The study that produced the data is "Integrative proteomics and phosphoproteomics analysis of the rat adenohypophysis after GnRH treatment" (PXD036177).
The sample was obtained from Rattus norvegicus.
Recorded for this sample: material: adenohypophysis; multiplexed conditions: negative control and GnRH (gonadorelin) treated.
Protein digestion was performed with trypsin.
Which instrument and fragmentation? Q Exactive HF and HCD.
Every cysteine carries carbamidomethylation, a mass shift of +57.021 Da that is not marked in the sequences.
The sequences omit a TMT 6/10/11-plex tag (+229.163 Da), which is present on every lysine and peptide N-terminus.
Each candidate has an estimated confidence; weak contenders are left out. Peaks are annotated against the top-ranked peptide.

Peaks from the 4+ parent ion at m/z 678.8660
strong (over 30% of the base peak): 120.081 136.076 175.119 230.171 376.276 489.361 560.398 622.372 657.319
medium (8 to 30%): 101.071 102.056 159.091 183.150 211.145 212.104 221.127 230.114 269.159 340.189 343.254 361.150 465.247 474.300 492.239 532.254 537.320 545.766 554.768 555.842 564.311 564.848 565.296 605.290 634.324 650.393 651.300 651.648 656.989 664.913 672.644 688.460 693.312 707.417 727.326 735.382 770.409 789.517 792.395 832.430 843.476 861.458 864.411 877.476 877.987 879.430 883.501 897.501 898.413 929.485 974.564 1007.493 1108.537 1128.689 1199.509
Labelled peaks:
376.276	y1
489.361	y2
560.398	y3
688.460	y4
789.517	y5
1128.689	y8
564.848	y8^2
664.913	y10^2
343.254	b1
474.300	b2
634.324	b3
735.382	b4
792.395	b5
879.430	b6
1007.493	b7
1108.537	b8
555.842	y8-H2O^2
340.189	int PLE
101.071	Q immonium
102.056	E immonium
120.081	F immonium
230.171	intact tag
Candidates:
  LMCTGSQTFESLPLETQALK	0.99
Modified residues: only the fixed ones
Formula: C113[13C]8H200N26[15N]2O37S2
Calculated mass: 2711.4280 Da
Precursor mass error: +2.5 ppm
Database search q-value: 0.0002
Protein's organism: Rattus norvegicus
Stretches of unproven order: F9-E10, S11-L12, P13-E15